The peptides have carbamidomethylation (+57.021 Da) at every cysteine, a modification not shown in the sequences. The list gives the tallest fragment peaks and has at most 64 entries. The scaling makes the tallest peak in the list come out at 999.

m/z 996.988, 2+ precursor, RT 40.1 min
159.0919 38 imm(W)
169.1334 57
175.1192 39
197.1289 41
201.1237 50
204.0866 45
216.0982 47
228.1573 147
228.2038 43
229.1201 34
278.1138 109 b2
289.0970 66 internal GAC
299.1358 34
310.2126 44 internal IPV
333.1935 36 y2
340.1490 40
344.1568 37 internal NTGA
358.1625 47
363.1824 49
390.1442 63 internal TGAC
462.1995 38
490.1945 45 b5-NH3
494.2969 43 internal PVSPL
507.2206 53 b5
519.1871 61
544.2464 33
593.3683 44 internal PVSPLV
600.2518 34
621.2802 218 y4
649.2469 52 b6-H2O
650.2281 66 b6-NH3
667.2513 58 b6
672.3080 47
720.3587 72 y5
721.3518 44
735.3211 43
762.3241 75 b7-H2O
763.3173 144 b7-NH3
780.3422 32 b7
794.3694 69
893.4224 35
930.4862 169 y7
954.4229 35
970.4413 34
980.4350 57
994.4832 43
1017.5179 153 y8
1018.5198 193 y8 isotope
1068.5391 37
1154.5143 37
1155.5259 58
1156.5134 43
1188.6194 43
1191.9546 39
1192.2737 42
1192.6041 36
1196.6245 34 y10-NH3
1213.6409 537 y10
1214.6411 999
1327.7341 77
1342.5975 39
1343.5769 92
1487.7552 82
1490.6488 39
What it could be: {"YNTGACIPVSPLVCQWK": "99%"}
Modified residues: only the fixed ones
Theoretical neutral mass: 1991.9597 Da
Intensity explained: 45%
Protein match: Metalloproteinase inhibitor 2 (A0A3Q2H3B8)
Location: 175-191
Organism: Equus caballus
Peptide ends: one end was not made by the enzyme
Residues whose order the peaks leave open: Y1-N2, T3-A5, P8-V9, P11-L12, C14-Q15, W16-K17

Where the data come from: The sample analysed here came from Equus caballus. Experimental condition: material: spermatozoa (semen pellet). Proteolysis: trypsin. The instrument was Q Exactive HF, and the fragmentation method was HCD.